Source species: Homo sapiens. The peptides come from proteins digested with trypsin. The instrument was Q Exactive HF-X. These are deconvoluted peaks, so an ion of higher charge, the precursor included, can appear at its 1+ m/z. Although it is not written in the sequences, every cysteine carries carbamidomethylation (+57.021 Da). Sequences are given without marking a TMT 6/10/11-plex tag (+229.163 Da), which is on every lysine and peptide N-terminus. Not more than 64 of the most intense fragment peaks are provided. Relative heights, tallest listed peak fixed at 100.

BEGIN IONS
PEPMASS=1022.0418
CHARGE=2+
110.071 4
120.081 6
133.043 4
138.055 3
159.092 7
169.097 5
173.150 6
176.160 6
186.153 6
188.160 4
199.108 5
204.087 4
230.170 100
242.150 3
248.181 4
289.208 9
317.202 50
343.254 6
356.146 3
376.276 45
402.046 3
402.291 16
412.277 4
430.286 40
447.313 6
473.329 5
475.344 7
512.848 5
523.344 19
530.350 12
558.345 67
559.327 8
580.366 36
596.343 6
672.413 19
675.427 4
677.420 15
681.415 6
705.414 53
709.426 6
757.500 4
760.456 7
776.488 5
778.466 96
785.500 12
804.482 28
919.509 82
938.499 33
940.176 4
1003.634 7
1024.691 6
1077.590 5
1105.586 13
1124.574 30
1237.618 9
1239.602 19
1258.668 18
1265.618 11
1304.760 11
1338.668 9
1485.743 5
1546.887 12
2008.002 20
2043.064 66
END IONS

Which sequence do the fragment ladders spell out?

A precursor at m/z 1022.0418 with charge 2+ means a neutral mass of 2042.069 Da.

y series | from C-terminus | start H2O + H+ (19.018):
y1 376.276: +357.258 = K(+229.16)
y2 523.344: +147.068 = F
y3 580.366: +57.022 = G
y4 681.415: +101.049 = T
y5 778.466: +97.051 = P
y6 938.499: +160.033 = C(+57.02)
y7 1124.574: +186.075 = W
y8 1239.602: +115.028 = D
y9 1338.668: +99.066 = V
y10 1485.743: +147.075 = F
What is left from the last y ion to MH+: 557.33 = a stretch that the mass alone does not identify

Reading from the N-terminal end, the b series starts at a proton (1.007):
b1 317.202: +316.195 = S with the terminal +229.16
b2 430.286: +113.084 = L/I
b3 558.345: +128.059 = Q
b4 705.414: +147.069 = F
b5 804.482: +99.068 = V
b6 919.509: +115.027 = D
b7 1105.586: +186.077 = W
b8 1265.618: +160.032 = C(+57.02)

Record: peptide SIQFVDWCPTGFK, matched; mass 2042.070 Da, calculated. Note that the steps do not separate L from I.

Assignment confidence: very high, 99%
Matched peaks:
  120.081 imm. F
  133.043 imm. C(cam)
  159.092 imm. W
  199.108 internal-PT
  230.170 intact tag
  242.150 internal-IQ
  289.208 a1
  317.202 b1
  376.276 y1
  402.291 a2
  412.277 b2-H2O
  430.286 b2
  523.344 y2
  530.350 a3
  558.345 b3
  580.366 y3
  677.420 a4
  681.415 y4
  705.414 b4
  760.456 y5-H2O
  776.488 a5
  778.466 y5
  804.482 b5
  919.509 b6
  938.499 y6
  1077.590 a7
  1105.586 b7
  1124.574 y7
  1237.618 a8
  1239.602 y8
  1265.618 b8
  1338.668 y9
  1485.743 y10
  2043.064 precursor